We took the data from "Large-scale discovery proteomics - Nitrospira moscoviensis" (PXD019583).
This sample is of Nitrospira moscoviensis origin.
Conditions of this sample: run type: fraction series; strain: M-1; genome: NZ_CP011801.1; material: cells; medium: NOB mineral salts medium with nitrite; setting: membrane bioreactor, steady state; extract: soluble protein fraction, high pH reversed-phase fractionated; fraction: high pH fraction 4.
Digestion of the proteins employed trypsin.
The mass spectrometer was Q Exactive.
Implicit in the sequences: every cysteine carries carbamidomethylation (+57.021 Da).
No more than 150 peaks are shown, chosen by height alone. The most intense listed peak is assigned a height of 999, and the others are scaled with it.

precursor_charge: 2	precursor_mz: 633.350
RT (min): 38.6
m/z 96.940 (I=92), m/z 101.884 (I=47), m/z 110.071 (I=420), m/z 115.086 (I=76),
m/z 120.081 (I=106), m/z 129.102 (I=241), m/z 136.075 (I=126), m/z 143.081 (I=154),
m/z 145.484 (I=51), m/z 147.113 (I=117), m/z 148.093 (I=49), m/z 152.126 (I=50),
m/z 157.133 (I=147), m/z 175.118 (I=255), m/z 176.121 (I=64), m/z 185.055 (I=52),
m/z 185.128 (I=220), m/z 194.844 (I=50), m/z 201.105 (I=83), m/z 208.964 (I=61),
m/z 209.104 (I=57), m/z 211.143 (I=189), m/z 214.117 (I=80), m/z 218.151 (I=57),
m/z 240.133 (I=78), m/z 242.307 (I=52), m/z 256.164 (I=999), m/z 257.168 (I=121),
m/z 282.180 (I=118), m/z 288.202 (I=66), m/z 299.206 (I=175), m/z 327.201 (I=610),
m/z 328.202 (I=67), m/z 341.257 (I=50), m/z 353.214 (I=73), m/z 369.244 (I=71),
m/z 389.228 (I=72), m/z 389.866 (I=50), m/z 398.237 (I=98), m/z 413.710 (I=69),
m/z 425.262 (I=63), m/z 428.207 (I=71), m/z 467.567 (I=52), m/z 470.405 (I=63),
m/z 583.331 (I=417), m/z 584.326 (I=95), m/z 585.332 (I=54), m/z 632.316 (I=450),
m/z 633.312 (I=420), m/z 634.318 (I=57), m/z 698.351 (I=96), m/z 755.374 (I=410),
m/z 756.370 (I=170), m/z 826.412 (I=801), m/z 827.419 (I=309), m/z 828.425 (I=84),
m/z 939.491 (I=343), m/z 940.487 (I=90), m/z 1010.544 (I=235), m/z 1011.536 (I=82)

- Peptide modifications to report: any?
  No.

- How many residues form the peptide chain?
  A total of 13 residues.

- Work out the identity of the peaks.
  256.164  b3+
826.412  y8+
327.201  b4+
110.071  immonium H
583.331  y5+
755.374  y7+
939.491  y9+
827.419  y8+ isotope
175.118  y1+
185.128  int. AL
299.206  a4+
143.081  b2+
157.133  int. AL-CO
257.168  b3+ isotope
698.351  y6+
940.487  y9+ isotope
828.425  y8+ 2nd isotope
115.086  a2+
413.710  y8++
328.202  b4+ isotope
288.202  y2+
176.121  y1+ isotope
425.262  y3+

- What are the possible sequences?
  AALAIAGDASHLR - 99%

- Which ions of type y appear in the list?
  y1, y2, y3, y5, y6, y7, y8 and y9.

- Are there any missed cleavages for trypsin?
  There are none.

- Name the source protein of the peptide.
  Putative transmembrane signal transduction receptor and sigma-54 dependent response regulator (NITMOv2_0792, A0A0K2G9E2), residues 779 to 791.